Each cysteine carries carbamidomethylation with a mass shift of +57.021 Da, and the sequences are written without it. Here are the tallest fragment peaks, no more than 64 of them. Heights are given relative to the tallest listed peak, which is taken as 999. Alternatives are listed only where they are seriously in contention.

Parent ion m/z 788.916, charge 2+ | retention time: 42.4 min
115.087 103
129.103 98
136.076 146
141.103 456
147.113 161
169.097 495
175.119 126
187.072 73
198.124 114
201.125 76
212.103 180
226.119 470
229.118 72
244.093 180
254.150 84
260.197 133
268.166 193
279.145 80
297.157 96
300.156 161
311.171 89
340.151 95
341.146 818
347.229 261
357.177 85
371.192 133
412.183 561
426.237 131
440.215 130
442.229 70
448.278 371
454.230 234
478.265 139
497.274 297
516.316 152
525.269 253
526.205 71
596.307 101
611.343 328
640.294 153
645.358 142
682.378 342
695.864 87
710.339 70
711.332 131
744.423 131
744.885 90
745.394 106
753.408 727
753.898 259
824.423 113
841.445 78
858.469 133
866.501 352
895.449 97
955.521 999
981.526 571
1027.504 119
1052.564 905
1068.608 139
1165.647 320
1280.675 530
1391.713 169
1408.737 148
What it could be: {"APQDLADLAAYTSLK": "99%"}
PTMs: none | Formula: C70H113N17O24 | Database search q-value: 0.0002
Fragment ions:
115.087 103 ?
129.103 98 y1-H2O
136.076 146 imm(Y)
141.103 456 a2
147.113 161 y1
169.097 495 b2
175.119 126 ?
187.072 73 int(AD)
198.124 114 int(PQ-CO)
201.125 76 int(SL)
212.103 180 ?
226.119 470 int(PQ)
229.118 72 int(DL)
244.093 180 int(QD)
254.150 84 ?
260.197 133 y2
268.166 193 ?
279.145 80 b3-H2O
297.157 96 b3
300.156 161 int(DLA)
311.171 89 ?
340.151 95 ?
341.146 818 int(PQD)
347.229 261 y3
357.177 85 int(QDL)
371.192 133 int(ADLA)
412.183 561 b4
426.237 131 ?
440.215 130 ?
442.229 70 ?
448.278 371 y4
454.230 234 int(PQDL)
478.265 139 ?
497.274 297 a5
516.316 152 ?
525.269 253 b5
526.205 71 ?
596.307 101 b6
611.343 328 y5
640.294 153 int(PQDLAD)
645.358 142 ?
682.378 342 y6
695.864 87 y13-H2O^2
710.339 70 ?
711.332 131 b7
744.423 131 ?
744.885 90 y14-NH3^2
745.394 106 ?
753.408 727 y7
753.898 259 ?
824.423 113 b8
841.445 78 ?
858.469 133 ?
866.501 352 y8
895.449 97 b9
955.521 999 ?
981.526 571 y9
1027.504 119 ?
1052.564 905 y10
1068.608 139 ?
1165.647 320 y11
1280.675 530 y12
1391.713 169 y13-NH3
1408.737 148 y13

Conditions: The analysed material came from Sus scrofa domesticus. Digested with trypsin. Mass spectrometer: Q Exactive HF. Fragmentation method: HCD.